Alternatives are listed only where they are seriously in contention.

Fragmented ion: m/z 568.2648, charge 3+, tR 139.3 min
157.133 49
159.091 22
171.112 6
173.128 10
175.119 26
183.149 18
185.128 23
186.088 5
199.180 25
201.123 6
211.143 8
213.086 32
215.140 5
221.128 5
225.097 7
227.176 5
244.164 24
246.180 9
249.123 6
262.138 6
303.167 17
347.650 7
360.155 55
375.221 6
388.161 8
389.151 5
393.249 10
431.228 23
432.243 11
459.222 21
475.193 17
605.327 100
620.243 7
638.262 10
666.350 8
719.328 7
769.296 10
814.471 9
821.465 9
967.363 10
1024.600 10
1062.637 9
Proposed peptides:
  YSHSYMESLPDFVK [0.99]
Mods: none; Cleavages seen: 7 of 13; Protein match: Acetolactate synthase (ilvI, Q9HVA0); Location: 495-508; Species: Pseudomonas aeruginosa; Residues the ladder does not order: Y1-H3, E7-L9, P10-D11, V13-K14
Peak labels:
- y(5), 605.327
- PDF internal, 360.155
- PDFV internal, 459.222
- y(5)²⁺, 303.167
- b(4), 475.193
- y(3), 393.249
- b(8)-H2O, 967.363
- b(5), 638.262
- b(6), 769.296
- y(2), 246.180
- b(3), 388.161
- b(5)-H2O, 620.243

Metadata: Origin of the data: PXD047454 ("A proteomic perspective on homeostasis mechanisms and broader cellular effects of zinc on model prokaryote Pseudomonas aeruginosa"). The origin of the sample is Pseudomonas aeruginosa PAO1. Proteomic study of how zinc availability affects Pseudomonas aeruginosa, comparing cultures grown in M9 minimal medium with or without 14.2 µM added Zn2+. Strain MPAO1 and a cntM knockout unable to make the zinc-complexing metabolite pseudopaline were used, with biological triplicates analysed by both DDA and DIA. enzyme=trypsin. Acquisition instrument: Q Exactive.